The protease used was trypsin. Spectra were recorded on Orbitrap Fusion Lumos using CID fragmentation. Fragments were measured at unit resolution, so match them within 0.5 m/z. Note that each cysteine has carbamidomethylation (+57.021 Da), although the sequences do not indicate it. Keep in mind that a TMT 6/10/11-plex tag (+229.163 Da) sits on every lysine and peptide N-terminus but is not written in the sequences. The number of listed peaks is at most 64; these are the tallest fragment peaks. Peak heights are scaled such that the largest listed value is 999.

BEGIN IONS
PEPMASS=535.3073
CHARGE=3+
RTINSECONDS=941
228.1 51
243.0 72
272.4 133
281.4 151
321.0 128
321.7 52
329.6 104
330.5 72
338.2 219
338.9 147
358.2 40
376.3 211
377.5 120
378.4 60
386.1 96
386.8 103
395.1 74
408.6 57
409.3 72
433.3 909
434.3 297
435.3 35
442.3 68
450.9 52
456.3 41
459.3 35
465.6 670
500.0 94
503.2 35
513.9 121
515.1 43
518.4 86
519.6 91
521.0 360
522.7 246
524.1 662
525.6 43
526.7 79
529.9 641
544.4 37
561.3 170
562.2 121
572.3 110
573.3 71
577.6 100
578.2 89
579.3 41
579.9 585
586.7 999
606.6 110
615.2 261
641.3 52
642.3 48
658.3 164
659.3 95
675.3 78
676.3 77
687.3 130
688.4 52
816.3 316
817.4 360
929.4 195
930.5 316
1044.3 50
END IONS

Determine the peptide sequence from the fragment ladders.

For the precursor at m/z 535.3073 in charge state 3+, the neutral mass is 1602.900 Da.

y ions read from the C-terminal end; the starting point is water plus a proton (19.018):
y1 376.3: +357.3 = K(+229.16)
y2 433.3: +57.0 = G
y3 561.3: +128.0 = Q
y4 675.3: +114.0 = N
Spacing between the final y ion and MH+: 928.6 = a stretch of undetermined residues

From a start of one proton (1.007), the b ions read from the N-terminal end:
b ion 572.3: +571.3 = tentatively R + W, after taking off the terminal +229.16, order unknown
b ion 687.3: +115.0 = D
b ion 816.3: +129.0 = E
b ion 929.4: +113.1 = L/I

Reading, N- to C-terminus: [571.3]DELNQGK (unresolved stretches are given as masses). Leu and Ile weigh the same, so both are written L.

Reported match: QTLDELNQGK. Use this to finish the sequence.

(+229.16)-QTL accounts for the 571.3 gap (calc. 571.353).
Its calculated mass is 1602.898 Da, and the precursor gives 1602.900.

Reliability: secure
Matched peaks: {"y3++": 281.4, "y4++": 338.2, "y1": 376.3, "b5++": 408.6, "y2": 433.3, "y2 iso1": 434.3, "b6-H2O++": 456.3, "b6++": 465.6, "b7++": 522.7, "y3": 561.3, "b3": 572.3, "b8++": 586.7, "y4-NH3": 658.3, "y4": 675.3, "b4": 687.3, "b4 iso1": 688.4, "b5": 816.3, "b6": 929.4}